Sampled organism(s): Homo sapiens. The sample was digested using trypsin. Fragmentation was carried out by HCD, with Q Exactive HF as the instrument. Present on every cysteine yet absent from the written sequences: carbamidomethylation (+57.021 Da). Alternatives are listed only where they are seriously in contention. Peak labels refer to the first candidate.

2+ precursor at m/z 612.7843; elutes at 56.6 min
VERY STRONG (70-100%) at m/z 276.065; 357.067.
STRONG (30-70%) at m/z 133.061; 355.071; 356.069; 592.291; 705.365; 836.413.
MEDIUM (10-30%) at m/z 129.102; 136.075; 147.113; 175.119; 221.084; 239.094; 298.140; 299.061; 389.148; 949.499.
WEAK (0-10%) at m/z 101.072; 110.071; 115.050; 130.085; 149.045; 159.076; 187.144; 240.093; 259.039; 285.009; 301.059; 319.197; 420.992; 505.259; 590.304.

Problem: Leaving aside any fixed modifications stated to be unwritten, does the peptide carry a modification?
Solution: No.

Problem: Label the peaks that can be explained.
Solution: 147.113 -> y1; 319.197 -> y3; 505.259 -> y5; 592.291 -> y6; 705.365 -> y7; 836.413 -> y8; 949.499 -> y9; 276.065 -> b2; 389.148 -> b3; 129.102 -> y1-H2O; 130.085 -> y1-NH3

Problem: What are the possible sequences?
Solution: DCIMLSGETAK - 99%

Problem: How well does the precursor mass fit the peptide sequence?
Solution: Theoretical m/z 612.7836; mass error +1.2 ppm.

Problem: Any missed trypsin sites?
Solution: It has none.

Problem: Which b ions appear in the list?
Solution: b2 and b3.

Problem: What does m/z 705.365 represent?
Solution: At m/z 705.365: y7, corresponding to the last 7 residues (LSGETAK), charge 1+.